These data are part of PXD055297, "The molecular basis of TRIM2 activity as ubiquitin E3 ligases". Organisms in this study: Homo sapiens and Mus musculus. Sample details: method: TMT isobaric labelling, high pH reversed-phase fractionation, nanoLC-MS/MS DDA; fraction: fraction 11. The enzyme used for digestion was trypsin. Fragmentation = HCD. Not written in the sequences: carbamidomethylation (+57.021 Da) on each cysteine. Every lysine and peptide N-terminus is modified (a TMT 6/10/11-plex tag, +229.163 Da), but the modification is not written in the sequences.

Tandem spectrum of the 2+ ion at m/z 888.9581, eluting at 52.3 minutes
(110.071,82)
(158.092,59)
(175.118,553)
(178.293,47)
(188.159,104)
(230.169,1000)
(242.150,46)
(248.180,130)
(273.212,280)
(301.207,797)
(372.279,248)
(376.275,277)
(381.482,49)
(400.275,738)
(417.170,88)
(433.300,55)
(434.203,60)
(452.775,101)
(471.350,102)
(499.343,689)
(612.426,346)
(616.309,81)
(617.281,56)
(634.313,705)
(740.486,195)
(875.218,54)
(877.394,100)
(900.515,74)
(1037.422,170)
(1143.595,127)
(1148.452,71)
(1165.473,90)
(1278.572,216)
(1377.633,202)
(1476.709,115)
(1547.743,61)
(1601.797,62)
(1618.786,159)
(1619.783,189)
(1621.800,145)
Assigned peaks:
158.092: y1-NH3
175.118: y1
230.169: whole tag
242.150: LQ internal
273.212: a1
301.207: b1
372.279: a2
400.275: b2
417.170: y4-NH3
434.203: y4
471.350: a3
499.343: b3
612.426: b4
616.309: y6-H2O
634.313: y6
740.486: b5
877.394: y9
900.515: b6
1037.422: y10
1143.595: b9
1148.452: y11-NH3
1278.572: y12
1377.633: y13
1476.709: y14
Match: AVVLQCGADSLSGDR
Confidence: confident, 99%
Elemental formula: C70[13C]4H126N21[15N]O26S; Theoretical neutral mass: 1775.9039 Da; Error: -1.3 ppm; Explained intensity: 81%; Backbone bonds with an ion: 9 of 14; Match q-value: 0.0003; Observed mass: 1775.902 Da; Peptide ends: one end was not made by the enzyme; Order not shown by the fragments: G7-D9, S10-L11, S12-D14